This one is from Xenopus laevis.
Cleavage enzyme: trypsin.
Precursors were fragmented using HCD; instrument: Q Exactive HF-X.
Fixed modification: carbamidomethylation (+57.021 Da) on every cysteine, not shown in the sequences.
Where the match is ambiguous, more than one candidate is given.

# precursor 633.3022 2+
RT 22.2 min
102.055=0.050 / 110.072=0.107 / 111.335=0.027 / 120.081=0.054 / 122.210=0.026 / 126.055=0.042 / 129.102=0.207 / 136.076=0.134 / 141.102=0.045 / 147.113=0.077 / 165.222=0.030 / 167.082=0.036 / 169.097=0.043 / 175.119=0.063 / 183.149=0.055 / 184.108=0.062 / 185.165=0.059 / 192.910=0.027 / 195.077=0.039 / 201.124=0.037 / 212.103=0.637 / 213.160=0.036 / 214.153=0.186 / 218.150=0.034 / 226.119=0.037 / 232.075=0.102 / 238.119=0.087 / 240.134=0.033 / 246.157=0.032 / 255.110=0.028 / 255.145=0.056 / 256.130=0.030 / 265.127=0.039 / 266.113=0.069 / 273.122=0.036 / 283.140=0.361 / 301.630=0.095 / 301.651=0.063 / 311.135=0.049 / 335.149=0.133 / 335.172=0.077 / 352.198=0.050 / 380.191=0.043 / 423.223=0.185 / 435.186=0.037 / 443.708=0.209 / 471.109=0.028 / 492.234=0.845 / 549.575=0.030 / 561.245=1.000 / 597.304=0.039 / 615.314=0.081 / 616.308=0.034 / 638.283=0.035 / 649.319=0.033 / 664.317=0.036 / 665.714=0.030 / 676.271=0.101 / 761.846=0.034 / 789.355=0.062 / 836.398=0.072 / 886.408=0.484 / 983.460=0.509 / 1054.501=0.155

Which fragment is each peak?
y1 = 175.119, y2 = 335.149, y4 = 561.245, y5 = 676.271, y6 = 789.355, y7 = 886.408, y7 2+ = 443.708, y8 = 983.460, y8 2+ = 492.234, y9 = 1054.501, b2 = 212.103, b3 = 283.140, b4 = 380.191, b2-NH3 = 195.077, b3-H2O = 265.127, b3-NH3 = 266.113, a2 = 184.108, a3 = 255.145, a4 = 352.198, int AP-CO = 141.102, int AP = 169.097, int PPID = 423.223, int PPIDPE = 649.319, imm(E) = 102.055

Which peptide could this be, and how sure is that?
* PNAPPIDPECR [99%]

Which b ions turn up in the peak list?
b2, b3 and b4.

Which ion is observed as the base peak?
m/z 561.245 represents y4, namely the last 4 residues (PECR), charge 1+.